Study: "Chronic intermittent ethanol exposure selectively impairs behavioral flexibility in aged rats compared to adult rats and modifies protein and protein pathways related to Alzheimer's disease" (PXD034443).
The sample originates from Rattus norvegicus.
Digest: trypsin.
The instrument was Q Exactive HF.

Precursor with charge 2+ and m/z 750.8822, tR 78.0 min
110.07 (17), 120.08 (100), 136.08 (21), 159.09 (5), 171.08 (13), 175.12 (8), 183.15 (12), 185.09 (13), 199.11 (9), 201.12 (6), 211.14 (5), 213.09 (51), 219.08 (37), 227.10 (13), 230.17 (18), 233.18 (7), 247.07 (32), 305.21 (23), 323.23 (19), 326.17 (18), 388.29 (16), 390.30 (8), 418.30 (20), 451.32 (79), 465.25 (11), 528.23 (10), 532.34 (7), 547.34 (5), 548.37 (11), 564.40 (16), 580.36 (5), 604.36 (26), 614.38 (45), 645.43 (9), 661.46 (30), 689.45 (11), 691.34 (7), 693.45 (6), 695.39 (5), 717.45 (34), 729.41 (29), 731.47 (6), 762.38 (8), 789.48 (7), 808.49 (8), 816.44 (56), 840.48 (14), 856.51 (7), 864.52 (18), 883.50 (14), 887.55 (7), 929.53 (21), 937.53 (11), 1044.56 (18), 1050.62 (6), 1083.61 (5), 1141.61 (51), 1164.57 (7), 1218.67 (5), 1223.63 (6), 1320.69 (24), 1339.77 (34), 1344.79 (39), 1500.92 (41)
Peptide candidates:
1. DMIPDLSDYK[+304.2071]	99%
Elemental formula: C60[13C]7H106N12[15N]2O22S | Monoisotopic mass: 1499.7502 Da | Error: -0.3 ppm | Bonds covered: 8 of 9 | Protein: Dynamin-like GTPase OPA1, mitochondrial (Opa1, Q2TA68) | Protein's organism: Rattus norvegicus | Order not fixed by the main ion series: D1-M2
Assigned peaks: y1 = 451.32, y2 = 614.38, y3 = 729.41, y4 = 816.44, y5 = 929.53, y6 = 1044.56, y7 = 1141.61, b2 = 247.07, a2 = 219.08, internal IPD = 326.17, internal PDLSD = 528.23, immonium Y = 136.08, intact tag = 305.21